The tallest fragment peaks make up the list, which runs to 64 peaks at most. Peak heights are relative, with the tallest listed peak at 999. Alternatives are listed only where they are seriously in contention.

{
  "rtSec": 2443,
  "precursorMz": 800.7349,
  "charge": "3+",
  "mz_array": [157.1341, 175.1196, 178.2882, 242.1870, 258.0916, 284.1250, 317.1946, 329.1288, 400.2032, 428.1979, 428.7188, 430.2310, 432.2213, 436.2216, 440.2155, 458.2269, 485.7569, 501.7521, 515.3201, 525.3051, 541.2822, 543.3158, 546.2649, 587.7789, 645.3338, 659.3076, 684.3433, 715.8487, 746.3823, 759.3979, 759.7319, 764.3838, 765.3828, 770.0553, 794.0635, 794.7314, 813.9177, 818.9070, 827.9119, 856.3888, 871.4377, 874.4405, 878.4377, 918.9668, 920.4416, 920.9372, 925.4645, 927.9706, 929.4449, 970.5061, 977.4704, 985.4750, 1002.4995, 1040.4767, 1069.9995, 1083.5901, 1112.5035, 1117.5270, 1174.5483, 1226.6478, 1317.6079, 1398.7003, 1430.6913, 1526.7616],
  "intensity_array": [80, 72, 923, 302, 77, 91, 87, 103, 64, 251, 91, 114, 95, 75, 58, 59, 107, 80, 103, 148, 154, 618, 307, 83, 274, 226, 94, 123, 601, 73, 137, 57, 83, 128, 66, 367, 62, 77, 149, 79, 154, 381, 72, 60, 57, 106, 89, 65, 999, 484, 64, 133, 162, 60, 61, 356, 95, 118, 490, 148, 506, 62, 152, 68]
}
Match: LKDSVPC(+57.02)AVIE(+14.02)GDQQTVNDAAR
Probability correct: 0.90
Intensity explained: 81%
Cleavages seen: 15 of 21
From protein: Hydrogenase maturation factor HypB (hypB, P0AAN3)
Position in protein: 128-149
Residues the ladder does not order: L1-K2, D3-V5, P6-A8
Fragment matches:
175.1196  y1 +R
317.1946  y3 +AA
432.2213  y4 +D
546.2649  y5 +N
645.3338  y6 +V
746.3823  y7 +T
874.4405  y8 +Q
1002.4995  y9 +Q
501.7521  y9^2+
1117.5270  y10 +D
1174.5483  y11 +G
587.7789  y11^2+
1317.6079  y12 +E(+14.02)
659.3076  y12^2+
1430.6913  y13 +I
715.8487  y13^2+
765.3828  y14^2+ +V
929.4449  y17^2+ +PC(+57.02)A
242.1870  b2 +LK
543.3158  b5 +DSV
871.4377  b8 +PC(+57.02)A
436.2216  b8^2+
970.5061  b9 +V
485.7569  b9^2+
1083.5901  b10 +I
1226.6478  b11 +E(+14.02)
1398.7003  b13 +GD
1526.7616  b14 +Q
827.9119  b15^2+ +Q
878.4377  b16^2+ +T
927.9706  b17^2+ +V
428.7188  y8-H2O^2+
985.4750  y9-NH3
920.4416  y17-H2O^2+
920.9372  y17-NH3^2+
525.3051  b5-H2O
818.9070  b15-H2O^2+
918.9668  b17-H2O^2+
515.3201  a5
794.7314  parent-H2O^3+
258.0916  internal PC(+57.02)
329.1288  internal PC(+57.02)A
428.1979  internal VPC(+57.02)A
430.2310  internal KDSV
541.2822  internal PC(+57.02)AVI
684.3433  internal PC(+57.02)AVIE(+14.02)

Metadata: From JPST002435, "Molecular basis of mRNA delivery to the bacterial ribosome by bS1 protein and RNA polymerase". Sample species: Escherichia coli. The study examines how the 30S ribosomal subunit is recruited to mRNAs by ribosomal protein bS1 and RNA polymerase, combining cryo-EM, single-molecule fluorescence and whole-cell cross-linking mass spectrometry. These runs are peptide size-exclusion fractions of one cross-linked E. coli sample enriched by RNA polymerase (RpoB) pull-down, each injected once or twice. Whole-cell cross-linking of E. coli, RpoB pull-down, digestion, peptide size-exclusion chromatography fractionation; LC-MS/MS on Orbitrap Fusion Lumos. Sample details: fraction: peptide SEC fraction 8. The sample was digested using trypsin. Fragmentation: HCD; instrument: Orbitrap Fusion Lumos.